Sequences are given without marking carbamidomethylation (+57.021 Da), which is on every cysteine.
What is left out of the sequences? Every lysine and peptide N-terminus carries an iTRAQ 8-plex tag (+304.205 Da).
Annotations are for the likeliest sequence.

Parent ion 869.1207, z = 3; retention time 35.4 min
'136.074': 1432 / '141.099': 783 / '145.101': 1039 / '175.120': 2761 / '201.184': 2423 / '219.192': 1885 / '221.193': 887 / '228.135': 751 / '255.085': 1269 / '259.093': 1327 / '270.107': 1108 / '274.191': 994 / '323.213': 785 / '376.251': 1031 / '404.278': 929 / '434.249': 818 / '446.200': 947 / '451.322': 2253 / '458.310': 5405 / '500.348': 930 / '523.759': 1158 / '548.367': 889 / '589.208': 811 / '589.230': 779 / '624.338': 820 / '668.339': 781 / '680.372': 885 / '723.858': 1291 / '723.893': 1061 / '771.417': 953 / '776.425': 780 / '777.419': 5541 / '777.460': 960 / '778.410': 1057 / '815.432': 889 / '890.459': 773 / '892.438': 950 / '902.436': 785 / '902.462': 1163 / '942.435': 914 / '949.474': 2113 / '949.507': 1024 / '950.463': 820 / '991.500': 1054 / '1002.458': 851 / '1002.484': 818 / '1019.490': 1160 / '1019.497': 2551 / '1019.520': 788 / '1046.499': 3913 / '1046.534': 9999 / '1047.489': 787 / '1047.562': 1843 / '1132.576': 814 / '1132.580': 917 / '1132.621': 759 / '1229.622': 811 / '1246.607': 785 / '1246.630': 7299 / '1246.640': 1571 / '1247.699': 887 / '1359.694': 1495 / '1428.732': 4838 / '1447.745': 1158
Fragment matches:
| m/z | ion |
|---|---|
| 175.120 | y1 |
| 228.135 | IN internal |
| 270.107 | PGD internal |
| 274.191 | y2 |
| 376.251 | b1 |
| 458.310 | y4 |
| 523.759 | y10^2 |
| 680.372 | b9^2 |
| 771.417 | b11-18^2 |
| 776.425 | b4 |
| 777.419 | y7 |
| 890.459 | b5 |
| 892.438 | y8 |
| 949.474 | y9 |
| 1002.484 | b6-17 |
| 1019.497 | b6 |
| 1046.534 | y10 |
| 1132.580 | b7 |
| 1229.622 | b8-17 |
| 1246.630 | b8 |
| 1246.640 | y12 |
| 1359.694 | b9 |
| 1428.732 | b10-18 |
Putative IDs:
1. AERDNEINLSLPGDGFDAIVR: 99%
Elemental formula: C105[13C]7H181N32[15N]O38
Theoretical neutral mass: 2604.3450 Da
Cleavages seen: 14 of 20
Species: Arachis hypogaea
Stretches of unproven order: E2-D4, S10-L11, G15-D17, A18-I19

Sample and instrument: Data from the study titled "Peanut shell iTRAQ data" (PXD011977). The sample was sourced from Arachis hypogaea. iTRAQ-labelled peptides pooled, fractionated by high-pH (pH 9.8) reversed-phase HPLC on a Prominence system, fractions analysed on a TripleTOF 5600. Sample details: run type: fraction series; material: shell; extract: high-pH reversed-phase peptide fraction; itraq channels: mixed treatment conditions. The protease used was trypsin. Data acquired on TripleTOF 5600.